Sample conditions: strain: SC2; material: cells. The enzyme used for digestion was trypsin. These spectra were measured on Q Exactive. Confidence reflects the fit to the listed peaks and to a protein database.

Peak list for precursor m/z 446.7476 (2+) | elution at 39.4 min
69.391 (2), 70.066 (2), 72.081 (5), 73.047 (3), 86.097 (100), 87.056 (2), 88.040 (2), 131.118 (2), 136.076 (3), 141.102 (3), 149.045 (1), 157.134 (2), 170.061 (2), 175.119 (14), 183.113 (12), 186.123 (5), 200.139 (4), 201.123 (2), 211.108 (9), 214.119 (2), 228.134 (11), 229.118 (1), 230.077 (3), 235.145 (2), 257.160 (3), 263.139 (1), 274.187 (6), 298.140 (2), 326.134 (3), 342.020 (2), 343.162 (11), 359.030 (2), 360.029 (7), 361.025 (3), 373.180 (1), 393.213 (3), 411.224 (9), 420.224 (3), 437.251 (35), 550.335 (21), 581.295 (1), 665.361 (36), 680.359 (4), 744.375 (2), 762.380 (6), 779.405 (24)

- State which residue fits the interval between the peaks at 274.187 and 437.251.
  The two peaks differ by 163.064; this matches tyrosine (Y), residue mass 163.063.

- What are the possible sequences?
  LNDIYVR, almost certain

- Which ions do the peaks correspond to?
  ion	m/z
immonium V	72.08
immonium L/I	86.10
immonium N	87.06
immonium D	88.04
immonium Y	136.08
y1	175.12
a2	200.14
int(DI-CO)	201.12
b2-NH3	211.11
b2	228.13
int(DI)	229.12
int(ND)	230.08
int(YV-CO)	235.15
y2-NH3	257.16
int(YV)	263.14
y2	274.19
b3-NH3	326.13
b3	343.16
y3-NH3	420.22
y3	437.25
y4	550.34
y5	665.36
y6-NH3	762.38
y6	779.41

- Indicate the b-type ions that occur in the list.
  b2 and b3.

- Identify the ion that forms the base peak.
  What appears at m/z 86.097 is immonium L/I, namely the immonium ion of leucine or isoleucine.